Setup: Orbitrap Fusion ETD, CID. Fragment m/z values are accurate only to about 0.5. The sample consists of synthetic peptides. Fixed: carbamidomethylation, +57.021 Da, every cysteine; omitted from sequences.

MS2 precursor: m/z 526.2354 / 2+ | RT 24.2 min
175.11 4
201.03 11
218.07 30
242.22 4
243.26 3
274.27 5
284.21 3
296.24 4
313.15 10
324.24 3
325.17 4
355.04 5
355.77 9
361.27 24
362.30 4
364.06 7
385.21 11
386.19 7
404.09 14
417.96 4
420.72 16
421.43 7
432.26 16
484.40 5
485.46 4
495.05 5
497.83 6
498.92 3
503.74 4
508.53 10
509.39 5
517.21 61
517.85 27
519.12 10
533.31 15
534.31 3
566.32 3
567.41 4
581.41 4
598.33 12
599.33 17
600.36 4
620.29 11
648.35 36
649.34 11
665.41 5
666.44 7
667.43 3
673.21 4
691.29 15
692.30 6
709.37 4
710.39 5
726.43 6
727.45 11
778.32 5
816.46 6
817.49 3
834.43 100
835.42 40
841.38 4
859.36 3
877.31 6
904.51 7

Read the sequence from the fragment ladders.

Precursor at m/z 526.2354 and 2+, hence neutral mass 1050.456 Da.

Beginning at water plus a proton (19.018), read the y ions from the C-terminus:
y1 175.11: +156.09 = R
y2 274.27: +99.16 = V
y3 361.27: +87.00 = S
y4 432.26: +70.99 = A
y5 533.31: +101.05 = T
y6 648.35: +115.04 = D
y7 834.43: +186.08 = W
Going from the last y ion to the whole peptide (MH+): 217.03 = a gap consistent with C(+57.02) + G

b ladder as read from the N-terminus, with a proton (1.007) as the base:
b2 218.07: +217.06 = a gap consistent with C(+57.02) + G
b3 404.09: +186.02 = W
b4 519.12: +115.03 = D
b5 620.29: +101.17 = T
b6 691.29: +71.00 = A
b7 778.32: +87.03 = S
b8 877.31: +98.99 = V
Whole peptide (MH+, less water) minus the last b ion: 156.14 = R

Result: [217.06 Da]WDTASVR, incomplete where a mass is shown.

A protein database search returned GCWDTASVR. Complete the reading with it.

217.06: GC(+57.02), 217.052 by calculation
Its calculated mass is 1050.455 Da, and the precursor gives 1050.456.

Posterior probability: 99%
Explained peaks: y1 = 175.11 | y2 = 274.27 | y3 = 361.27 | y4 = 432.26 | y5 = 533.31 | y6 = 648.35 | y7 = 834.43 | b2 = 218.07 | b3 = 404.09 | b4 = 519.12 | b5 = 620.29 | b6 = 691.29 | b7 = 778.32 | b8 = 877.31 | y7-H2O = 816.46 | b2-NH3 = 201.03 | b6-H2O = 673.21 | b8-H2O = 859.36 | precursor-H2O²⁺ = 517.21 | y3 iso1 = 362.30 | y5 iso1 = 534.31 | y6 iso1 = 649.34 | b6 iso1 = 692.30 | y7 iso1 = 835.42